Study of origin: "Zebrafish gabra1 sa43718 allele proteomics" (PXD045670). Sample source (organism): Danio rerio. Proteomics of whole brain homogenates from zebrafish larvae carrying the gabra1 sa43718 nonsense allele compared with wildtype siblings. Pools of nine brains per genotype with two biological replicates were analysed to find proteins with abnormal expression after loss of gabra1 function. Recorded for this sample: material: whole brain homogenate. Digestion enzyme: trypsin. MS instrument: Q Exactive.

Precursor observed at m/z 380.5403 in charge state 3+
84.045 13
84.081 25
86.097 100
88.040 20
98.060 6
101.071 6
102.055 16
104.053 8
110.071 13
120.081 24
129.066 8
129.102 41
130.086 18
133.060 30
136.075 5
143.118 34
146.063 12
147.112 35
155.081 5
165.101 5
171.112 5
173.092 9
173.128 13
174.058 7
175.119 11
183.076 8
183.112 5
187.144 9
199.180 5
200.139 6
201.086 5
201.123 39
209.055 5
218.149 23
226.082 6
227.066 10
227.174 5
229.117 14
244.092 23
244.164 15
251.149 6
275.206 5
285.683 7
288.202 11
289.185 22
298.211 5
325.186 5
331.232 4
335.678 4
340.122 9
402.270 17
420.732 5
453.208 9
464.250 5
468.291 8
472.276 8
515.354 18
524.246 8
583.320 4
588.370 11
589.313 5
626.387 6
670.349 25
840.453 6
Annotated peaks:
mz,ion
147.11,y1 +K
218.15,y2 +A
331.23,y3 +L
468.29,y4 +H
583.32,y5 +D
670.35,y6 +S
335.68,y6++
840.45,y8 +GI
420.73,y8++
229.12,b2 +VE
129.10,y1-H2O
130.09,y1-NH3
200.14,y2-H2O
201.12,a2
340.12,SDH internal
453.21,ISDH internal
84.05,imm. E-H2O
84.08,imm. K-NH3
86.10,imm. L/I
88.04,imm. D
102.06,imm. E
110.07,imm. H
Best hit: VEAGISDHLAK, 0.99
Modified residues: none | Calculated monoisotopic mass: 1138.5982 Da | Precursor error: +0.7 ppm | Explained intensity: 51% | Cleavages seen: 8 of 10 | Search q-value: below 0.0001 | Source protein: BAG family molecular chaperone regulator 1 (bag1, A5PLC6) | Location: 186-196 | Neutral mass: 1138.599 Da | Order not shown by the fragments: V1-E2, G4-I5